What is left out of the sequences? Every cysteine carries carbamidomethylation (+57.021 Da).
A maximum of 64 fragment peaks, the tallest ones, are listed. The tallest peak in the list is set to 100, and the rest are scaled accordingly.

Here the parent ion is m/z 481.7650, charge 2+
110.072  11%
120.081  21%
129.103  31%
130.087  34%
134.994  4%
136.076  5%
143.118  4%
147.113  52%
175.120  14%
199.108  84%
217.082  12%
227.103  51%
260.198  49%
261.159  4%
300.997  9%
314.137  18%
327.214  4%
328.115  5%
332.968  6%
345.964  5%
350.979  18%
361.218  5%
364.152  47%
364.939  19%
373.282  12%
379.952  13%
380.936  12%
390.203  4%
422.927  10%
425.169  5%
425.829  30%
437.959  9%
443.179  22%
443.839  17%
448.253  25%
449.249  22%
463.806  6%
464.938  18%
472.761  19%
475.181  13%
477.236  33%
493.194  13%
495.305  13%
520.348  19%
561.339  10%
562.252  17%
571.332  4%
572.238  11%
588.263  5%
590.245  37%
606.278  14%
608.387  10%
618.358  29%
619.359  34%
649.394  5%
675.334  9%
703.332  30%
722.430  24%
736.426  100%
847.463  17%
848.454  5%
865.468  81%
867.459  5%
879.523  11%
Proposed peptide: PESEFIIK, 99%
Mods: none
Monoisotopic mass: 961.5120 Da
Bonds covered: 7 of 7
Observed mass: 961.515 Da
Fragment assignments: 120.081 imm F, 129.103 y1-H2O, 130.087 y1-NH3, 147.113 y1, 199.108 a2, 217.082 internal-ES, 227.103 b2, 260.198 y2, 261.159 internal-FI, 314.137 b3, 364.152 internal-SEF, 373.282 y3, 390.203 internal-EFI, 425.169 b4-H2O, 443.179 b4, 472.761 p-H2O^2+, 477.236 internal-SEFI, 493.194 internal-ESEF, 520.348 y4, 562.252 a5, 572.238 b5-H2O, 590.245 b5, 649.394 y5, 675.334 a6, 703.332 b6, 736.426 y6, 847.463 y7-H2O, 865.468 y7

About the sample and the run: The biological material was derived from Homo sapiens. These are HCD spectra.